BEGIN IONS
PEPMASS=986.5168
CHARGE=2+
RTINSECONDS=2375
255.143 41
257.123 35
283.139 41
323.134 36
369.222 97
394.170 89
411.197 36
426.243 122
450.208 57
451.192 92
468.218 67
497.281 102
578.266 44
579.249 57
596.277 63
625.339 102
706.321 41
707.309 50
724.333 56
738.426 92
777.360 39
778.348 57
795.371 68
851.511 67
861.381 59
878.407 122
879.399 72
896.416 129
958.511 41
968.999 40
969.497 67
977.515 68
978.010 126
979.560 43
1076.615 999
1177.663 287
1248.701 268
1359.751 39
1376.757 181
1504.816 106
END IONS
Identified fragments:
- y3+, 369.22
- y4+, 426.24
- y5+, 497.28
- y6+, 625.34
- y7+, 738.43
- y8+, 851.51
- y10+, 979.56
- y11+, 1076.62
- y12+, 1177.66
- y13+, 1248.70
- y14+, 1376.76
- y15+, 1504.82
- b4+, 283.14
- b6+, 468.22
- b7+, 596.28
- b8+, 724.33
- b9+, 795.37
- b10+, 896.42
- y2-NH3+, 255.14
- b6-H2O+, 450.21
- b6-NH3+, 451.19
- b7-H2O+, 578.27
- b7-NH3+, 579.25
- b8-H2O+, 706.32
- b8-NH3+, 707.31
- b9-H2O+, 777.36
- b9-NH3+, 778.35
- b10-H2O+, 878.41
- b10-NH3+, 879.40
- prec-H2O++, 977.52
- prec-NH3++, 978.01
- internal QQ, 257.12
- internal PGAGQ, 411.20
Candidates:
1. GPGAGQQQATPGALLQAGPPR: 0.99
Mods: none
Chemical formula: C84H138N28O27
Theoretical neutral mass: 1971.0286 Da
Matched intensity: 91%
Bond coverage: 13 of 20
Source protein: U5 small nuclear ribonucleoprotein 40 kDa protein (SNRNP40, Q96DI7)
Protein positions: 31-51
Species: Homo sapiens
Observed mass: 1971.019 Da

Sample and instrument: Sampled organism(s): Homo sapiens. Fragmentation | HCD.